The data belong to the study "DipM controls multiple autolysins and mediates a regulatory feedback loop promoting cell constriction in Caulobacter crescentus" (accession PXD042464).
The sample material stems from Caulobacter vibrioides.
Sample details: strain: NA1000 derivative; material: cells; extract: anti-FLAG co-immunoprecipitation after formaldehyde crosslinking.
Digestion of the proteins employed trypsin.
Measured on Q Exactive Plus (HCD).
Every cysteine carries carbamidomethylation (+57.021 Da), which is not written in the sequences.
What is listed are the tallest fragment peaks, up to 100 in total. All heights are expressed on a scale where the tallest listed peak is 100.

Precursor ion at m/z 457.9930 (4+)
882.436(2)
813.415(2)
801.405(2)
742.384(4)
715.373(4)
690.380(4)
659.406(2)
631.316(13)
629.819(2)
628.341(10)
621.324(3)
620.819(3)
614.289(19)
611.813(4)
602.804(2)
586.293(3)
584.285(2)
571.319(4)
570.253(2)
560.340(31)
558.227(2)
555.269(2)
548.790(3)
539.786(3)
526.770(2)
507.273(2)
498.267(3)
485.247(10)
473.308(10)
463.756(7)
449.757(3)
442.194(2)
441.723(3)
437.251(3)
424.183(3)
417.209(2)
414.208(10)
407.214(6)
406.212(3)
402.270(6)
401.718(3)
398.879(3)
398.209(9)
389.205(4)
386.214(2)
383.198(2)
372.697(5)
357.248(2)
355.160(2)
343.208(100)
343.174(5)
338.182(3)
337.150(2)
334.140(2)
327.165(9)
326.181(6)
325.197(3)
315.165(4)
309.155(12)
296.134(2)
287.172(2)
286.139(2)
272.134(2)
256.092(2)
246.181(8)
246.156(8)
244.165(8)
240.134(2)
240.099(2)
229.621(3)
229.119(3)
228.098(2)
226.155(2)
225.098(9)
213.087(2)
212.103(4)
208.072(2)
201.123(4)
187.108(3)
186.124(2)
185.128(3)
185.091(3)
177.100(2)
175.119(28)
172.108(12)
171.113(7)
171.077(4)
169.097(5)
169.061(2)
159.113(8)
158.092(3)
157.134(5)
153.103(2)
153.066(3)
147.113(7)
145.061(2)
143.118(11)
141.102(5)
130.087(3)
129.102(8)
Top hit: RDAAAEKALSTSGLDPAR
Conf.: very strong, 99%
Alternatives: nothing close
Modified residues: none; Precursor error: -0.5 ppm; Explained intensity: 58%; Bonds covered: 16 of 17; Protein match: Soluble lytic murein transglycosylase SdpA (sdpA, A0A0H3C7P1); Position in protein: 123-140; Observed mass: 1827.943 Da
Matched peaks:
175.119: y(1)
246.156: y(2)
343.208: y(3)
172.108: y(3) 2+
229.621: y(4) 2+
571.319: y(5)
628.341: y(6)
715.373: y(7)
272.134: b(2)
343.174: b(3)
414.208: b(4)
485.247: b(5)
614.289: b(6)
742.384: b(7)
813.415: b(8)
407.214: b(8) 2+
463.756: b(9) 2+
507.273: b(10) 2+
629.819: b(13) 2+
158.092: y(1)-NH3
325.197: y(3)-H2O
326.181: y(3)-NH3
398.209: b(8)-H2O 2+
498.267: b(10)-H2O 2+
548.790: b(11)-H2O 2+
620.819: b(13)-H2O 2+
386.214: a(4)
586.293: a(6)
141.102: internal-PA-CO
143.118: internal-GL-CO
145.061: internal-SG
157.134: internal-AL-CO
169.097: internal-PA
171.113: internal-GL
185.091: internal-DP-CO
185.128: internal-AL
201.123: internal-LS
213.087: internal-DP
229.119: internal-LD
286.139: internal-GLD
389.205: internal-LSTS
621.324: b(13)-H2O 2+ isotope